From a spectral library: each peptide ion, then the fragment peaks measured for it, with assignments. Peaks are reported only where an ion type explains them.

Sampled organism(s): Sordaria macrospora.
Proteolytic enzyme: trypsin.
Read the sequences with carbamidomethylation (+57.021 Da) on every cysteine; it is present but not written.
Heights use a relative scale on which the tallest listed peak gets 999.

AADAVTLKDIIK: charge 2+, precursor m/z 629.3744
115.087 174 a2
129.102 191 y1-H2O
130.086 175 y1-NH3
143.081 262 b2
147.113 365 y1
171.113 25 internal AV
187.071 70 internal AD
258.108 595 b3
260.197 128 y2
286.139 59 internal DAV
301.150 137 a4
329.145 462 b4
373.280 90 y3
400.219 96 a5
415.771 32 y7++
428.213 64 b5
458.261 48 internal TLKD
465.306 76 y8++
470.295 92 y4-H2O
488.310 115 y4
500.822 112 y9++
511.251 26 b6-H2O
529.260 55 b6
558.337 126 y10++
593.853 84 y11++
616.403 151 y5
642.340 33 b7
729.486 162 y6
812.518 24 y7-H2O
830.534 999 y7
885.462 267 b9
929.601 361 y8
970.548 24 a10
998.550 157 b10
1115.665 150 y10
Estimated probability: 99%

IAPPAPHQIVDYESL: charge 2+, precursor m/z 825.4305
132.102 386 y1
136.076 597 imm. Y
157.134 232 a2
185.128 238 b2
201.123 96 y2-H2O
219.134 999 y2
266.150 251 internal APP
330.166 126 y3-H2O
380.143 188 internal YES
408.138 190 internal DYE
495.170 129 internal DYES
500.260 153 internal PPAPH
575.330 65 internal PHQIV
628.318 259 internal PPAPHQ
690.353 152 internal PHQIVD
724.359 157 y13-H2O++
733.365 173 y13++
812.446 171 b8
925.527 61 b9
1024.584 69 b10
1139.610 148 b11
1302.661 123 b12
1368.668 219 y12
1431.711 201 b13
1465.734 311 y13
Estimated probability: 99%

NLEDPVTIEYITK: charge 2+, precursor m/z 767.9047
129.102 35 y1-H2O
147.113 40 y1
169.133 65 internal PV-CO
183.113 146 internal VT-H2O
197.128 47 internal PV
200.139 999 a2
201.123 34 internal VT
211.107 111 b2-NH3
215.139 43 internal TI
228.134 537 b2
243.134 36 internal LE
248.161 86 y2
280.166 46 internal PVT-H2O
298.176 51 internal PVT
339.166 24 b3-H2O
340.150 69 b3-NH3
344.183 24 internal TIE
357.177 193 b3
358.162 59 internal LED
361.242 48 y3
406.198 17 internal IEY
411.261 19 internal PVTI
455.176 43 b4-NH3
472.202 62 b4
507.245 53 internal TIEY
524.310 145 y4
532.303 35 y9++
540.300 70 internal PVTIE
653.350 166 y5
703.366 116 internal PVTIEY
867.483 279 y7
966.548 70 y8
1045.587 20 y9-H2O
1063.603 778 y9
1178.632 367 y10
1289.657 67 y11-H2O
1307.674 365 y11
Estimated probability: 99%